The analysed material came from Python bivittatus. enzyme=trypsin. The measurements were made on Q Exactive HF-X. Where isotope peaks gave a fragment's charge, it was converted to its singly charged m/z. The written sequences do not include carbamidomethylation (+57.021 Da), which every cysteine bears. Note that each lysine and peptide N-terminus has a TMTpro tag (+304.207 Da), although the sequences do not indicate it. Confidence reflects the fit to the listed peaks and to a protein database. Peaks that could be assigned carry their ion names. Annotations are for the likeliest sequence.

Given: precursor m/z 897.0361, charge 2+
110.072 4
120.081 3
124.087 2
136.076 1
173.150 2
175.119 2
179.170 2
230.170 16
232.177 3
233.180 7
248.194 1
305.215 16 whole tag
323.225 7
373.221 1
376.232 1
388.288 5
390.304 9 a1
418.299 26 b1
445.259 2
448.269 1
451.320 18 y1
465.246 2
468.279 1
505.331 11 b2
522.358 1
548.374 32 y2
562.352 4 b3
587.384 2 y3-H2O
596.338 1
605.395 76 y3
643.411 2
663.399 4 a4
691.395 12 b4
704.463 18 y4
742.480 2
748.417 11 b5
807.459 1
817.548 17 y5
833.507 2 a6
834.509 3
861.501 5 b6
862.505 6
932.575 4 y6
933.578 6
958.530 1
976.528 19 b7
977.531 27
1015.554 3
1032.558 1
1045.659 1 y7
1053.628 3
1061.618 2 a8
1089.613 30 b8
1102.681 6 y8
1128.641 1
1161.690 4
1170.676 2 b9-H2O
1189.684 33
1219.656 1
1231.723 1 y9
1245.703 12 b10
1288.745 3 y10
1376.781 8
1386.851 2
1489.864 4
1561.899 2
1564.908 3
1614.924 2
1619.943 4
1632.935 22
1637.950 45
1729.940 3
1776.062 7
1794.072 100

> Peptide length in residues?
12 residues.

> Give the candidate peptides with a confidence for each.
LSGEGIDLVGPK
How sure: secure

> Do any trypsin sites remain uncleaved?
Count: 0.